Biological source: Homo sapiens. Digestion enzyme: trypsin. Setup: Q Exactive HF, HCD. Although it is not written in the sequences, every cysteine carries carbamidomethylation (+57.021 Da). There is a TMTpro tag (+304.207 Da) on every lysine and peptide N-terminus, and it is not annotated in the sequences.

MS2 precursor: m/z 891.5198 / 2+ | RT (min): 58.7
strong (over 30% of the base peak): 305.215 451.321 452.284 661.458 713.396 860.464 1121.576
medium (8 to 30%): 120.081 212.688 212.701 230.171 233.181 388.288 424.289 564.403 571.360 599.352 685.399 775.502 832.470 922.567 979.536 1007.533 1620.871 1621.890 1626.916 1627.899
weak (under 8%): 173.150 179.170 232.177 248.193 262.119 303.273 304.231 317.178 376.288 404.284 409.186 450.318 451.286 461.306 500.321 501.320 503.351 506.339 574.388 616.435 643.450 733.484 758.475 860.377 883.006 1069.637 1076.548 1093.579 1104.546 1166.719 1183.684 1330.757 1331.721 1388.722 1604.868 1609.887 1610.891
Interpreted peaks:
| m/z | ion |
|---|---|
| 451.321 | y1 +K |
| 564.403 | y2 +L |
| 661.458 | y3 +P |
| 775.502 | y4 +N |
| 922.567 | y5 +F |
| 1069.637 | y6 +F |
| 1183.684 | y7 +N |
| 1330.757 | y8 +F |
| 452.284 | b1 +F |
| 599.352 | b2 +F |
| 713.396 | b3 +N |
| 860.464 | b4 +F |
| 1007.533 | b5 +F |
| 1121.576 | b6 +N |
| 1331.721 | b8 +PL |
| 643.450 | y3-H2O |
| 758.475 | y4-NH3 |
| 1104.546 | b6-NH3 |
| 424.289 | a1 |
| 571.360 | a2 |
| 685.399 | a3 |
| 832.470 | a4 |
| 979.536 | a5 |
| 1093.579 | a6 |
| 883.006 | p-NH3^2 |
| 262.119 | int FN |
| 409.186 | int FNF |
| 120.081 | Imm-F |
| 305.215 | tag ion |
Peptide candidates: {"FFNFFNPLK": "99%"}
Formula: C77[13C]14H130N14[15N]4O18; Theoretical neutral mass: 1781.0162 Da; Precursor error: +5.0 ppm; Bonds covered: 8 of 8; Source protein: Nucleosome assembly protein 1-like 4 (NAP1L4, Q99733); Taxon: Homo sapiens; Observed mass: 1781.025 Da; Peptide ends: one end was not made by the enzyme; Order taken from the database: none